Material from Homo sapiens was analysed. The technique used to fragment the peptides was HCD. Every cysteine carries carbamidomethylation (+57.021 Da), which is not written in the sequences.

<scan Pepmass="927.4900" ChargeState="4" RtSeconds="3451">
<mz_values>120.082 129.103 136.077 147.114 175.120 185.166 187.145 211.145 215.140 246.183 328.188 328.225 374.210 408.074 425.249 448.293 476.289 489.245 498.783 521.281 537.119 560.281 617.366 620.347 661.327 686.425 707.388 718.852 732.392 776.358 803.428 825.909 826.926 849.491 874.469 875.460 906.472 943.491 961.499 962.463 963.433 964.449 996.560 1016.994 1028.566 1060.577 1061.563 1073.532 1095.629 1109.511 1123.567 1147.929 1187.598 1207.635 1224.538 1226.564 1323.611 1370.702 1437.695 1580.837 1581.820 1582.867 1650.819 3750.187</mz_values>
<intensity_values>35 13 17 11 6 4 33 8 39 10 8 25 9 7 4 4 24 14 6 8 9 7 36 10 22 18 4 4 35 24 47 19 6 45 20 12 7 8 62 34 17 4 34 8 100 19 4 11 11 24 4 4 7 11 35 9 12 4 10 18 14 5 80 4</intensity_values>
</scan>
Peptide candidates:
1) (+43.01)-DDINVTQKSFNFAKKFSLPLYFVSAADGTNVVK, medium, 80%
2) DDINVTQK(+43.01)SFNFAKKFSLPLYFVSAADGTNVVK, very low, 5%
Localization is not certain.
Peak identities under the best match: 120.082 = imm F | 129.103 = y1-H2O | 136.077 = imm Y | 147.114 = y1 | 211.145 = internal LP | 246.183 = y2 | 328.225 = y3-NH3 | 374.210 = internal PLY | 476.289 = internal KFSL | 521.281 = internal PLYF | 617.366 = y6 | 620.347 = internal PLYFV | 732.392 = y7 | 803.428 = y8 | 874.469 = y9 | 943.491 = y10-H2O | 961.499 = y10 | 1028.566 = y19^2+ | 1060.577 = y11 | 1207.635 = y12 | 1370.702 = y13 | 1580.837 = y15